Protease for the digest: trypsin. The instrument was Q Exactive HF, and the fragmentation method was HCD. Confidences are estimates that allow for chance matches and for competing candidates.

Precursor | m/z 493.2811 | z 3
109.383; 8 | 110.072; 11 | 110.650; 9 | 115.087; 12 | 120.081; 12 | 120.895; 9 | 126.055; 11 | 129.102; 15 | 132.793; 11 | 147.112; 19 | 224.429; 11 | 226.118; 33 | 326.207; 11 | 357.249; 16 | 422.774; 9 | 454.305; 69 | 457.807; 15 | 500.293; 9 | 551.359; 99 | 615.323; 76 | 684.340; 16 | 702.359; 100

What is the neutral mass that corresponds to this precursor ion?
Mass (neutral) 1476.821 Da, computed as (m/z − 1.00728) × 3.

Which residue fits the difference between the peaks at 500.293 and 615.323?
The separation is 115.030, consistent with aspartate (D) at residue mass 115.027.

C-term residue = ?
The residue is lysine (K).

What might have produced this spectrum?
RPFVDSPQPPPLK [90%]

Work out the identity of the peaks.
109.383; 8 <?> | 110.072; 11 <?> | 110.650; 9 <?> | 115.087; 12 <?> | 120.081; 12 <immonium F> | 120.895; 9 <?> | 126.055; 11 <?> | 129.102; 15 <y1-H2O> | 132.793; 11 <?> | 147.112; 19 <y1> | 224.429; 11 <?> | 226.118; 33 <internal PQ> | 326.207; 11 <?> | 357.249; 16 <y3> | 422.774; 9 <?> | 454.305; 69 <y4> | 457.807; 15 <?> | 500.293; 9 <b4> | 551.359; 99 <y5> | 615.323; 76 <b5> | 684.340; 16 <b6-H2O> | 702.359; 100 <b6>

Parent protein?
Presequence protease, mitochondrial (SMACR_03974, A0A8S9A2H5), residues 250 to 262.

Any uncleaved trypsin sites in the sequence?
Missed sites: 0.

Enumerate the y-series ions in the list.
y1, y3, y4 and y5.

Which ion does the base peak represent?
The peak at m/z 702.359 is b6: the first 6 residues (RPFVDS), charge 1+.